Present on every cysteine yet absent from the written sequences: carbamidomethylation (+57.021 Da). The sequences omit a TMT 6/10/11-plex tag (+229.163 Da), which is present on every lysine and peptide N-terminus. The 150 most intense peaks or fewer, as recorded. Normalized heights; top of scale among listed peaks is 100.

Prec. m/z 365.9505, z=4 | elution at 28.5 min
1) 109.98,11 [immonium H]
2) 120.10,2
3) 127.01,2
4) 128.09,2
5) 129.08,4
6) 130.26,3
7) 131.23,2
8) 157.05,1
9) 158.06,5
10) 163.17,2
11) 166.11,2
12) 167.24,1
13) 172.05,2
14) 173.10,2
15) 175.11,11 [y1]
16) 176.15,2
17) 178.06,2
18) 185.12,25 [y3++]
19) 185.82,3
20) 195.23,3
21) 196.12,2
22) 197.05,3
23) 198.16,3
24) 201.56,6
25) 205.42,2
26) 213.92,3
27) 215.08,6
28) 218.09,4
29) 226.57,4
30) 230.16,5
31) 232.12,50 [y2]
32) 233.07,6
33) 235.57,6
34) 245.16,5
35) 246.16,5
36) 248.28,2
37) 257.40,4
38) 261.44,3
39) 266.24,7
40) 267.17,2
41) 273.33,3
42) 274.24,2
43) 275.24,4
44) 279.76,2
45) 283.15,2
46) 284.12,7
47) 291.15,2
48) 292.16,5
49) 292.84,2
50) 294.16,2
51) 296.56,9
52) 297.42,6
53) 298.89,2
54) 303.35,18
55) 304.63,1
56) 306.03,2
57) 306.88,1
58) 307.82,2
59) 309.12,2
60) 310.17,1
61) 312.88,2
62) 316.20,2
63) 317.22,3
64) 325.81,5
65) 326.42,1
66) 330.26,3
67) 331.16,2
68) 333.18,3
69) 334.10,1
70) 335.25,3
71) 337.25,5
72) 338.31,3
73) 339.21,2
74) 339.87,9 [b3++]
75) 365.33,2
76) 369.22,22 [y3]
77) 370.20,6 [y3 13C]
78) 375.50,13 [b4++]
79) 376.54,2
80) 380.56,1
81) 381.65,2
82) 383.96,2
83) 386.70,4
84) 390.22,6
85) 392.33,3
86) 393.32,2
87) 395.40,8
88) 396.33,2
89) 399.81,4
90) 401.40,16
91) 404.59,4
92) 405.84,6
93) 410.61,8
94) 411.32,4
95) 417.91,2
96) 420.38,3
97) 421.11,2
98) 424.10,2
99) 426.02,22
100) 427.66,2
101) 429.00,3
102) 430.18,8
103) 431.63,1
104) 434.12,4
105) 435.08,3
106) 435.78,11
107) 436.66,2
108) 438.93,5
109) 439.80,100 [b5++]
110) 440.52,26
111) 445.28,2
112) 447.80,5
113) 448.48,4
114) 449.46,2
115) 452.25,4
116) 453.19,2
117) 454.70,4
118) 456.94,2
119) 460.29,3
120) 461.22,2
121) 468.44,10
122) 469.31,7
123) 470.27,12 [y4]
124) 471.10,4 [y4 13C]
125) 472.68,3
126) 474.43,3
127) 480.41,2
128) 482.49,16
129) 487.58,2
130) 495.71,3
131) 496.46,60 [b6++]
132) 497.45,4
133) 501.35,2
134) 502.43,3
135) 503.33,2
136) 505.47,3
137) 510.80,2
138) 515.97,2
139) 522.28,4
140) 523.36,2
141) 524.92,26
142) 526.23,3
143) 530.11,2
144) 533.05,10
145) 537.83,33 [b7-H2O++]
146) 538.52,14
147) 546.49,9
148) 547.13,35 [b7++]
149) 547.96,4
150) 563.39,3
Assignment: YREAELTHGR
Match confidence: 99%
Mods: only the fixed ones
Elemental formula: C60[13C]4H102N19[15N]O19
Mass error: -0.4 ppm
Backbone bonds with an ion: 7 of 9
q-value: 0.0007
Species: Pelagomonas calceolata
Measured neutral mass: 1459.773 Da
Order not fixed by the main ion series: Y1-E3

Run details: Sample origin: Pelagomonas calceolata. Recorded for this sample: strain: CCMP1756; material: cells; medium: Aquil synthetic seawater; mixed conditions: iron replete, deplete and resupply at high and low light, day and night, plus pooled reference; fraction: 3. The digest was prepared with trypsin. Instrument: LTQ Orbitrap Velos; fragmentation: CID. Fragment m/z values are accurate only to about 0.5.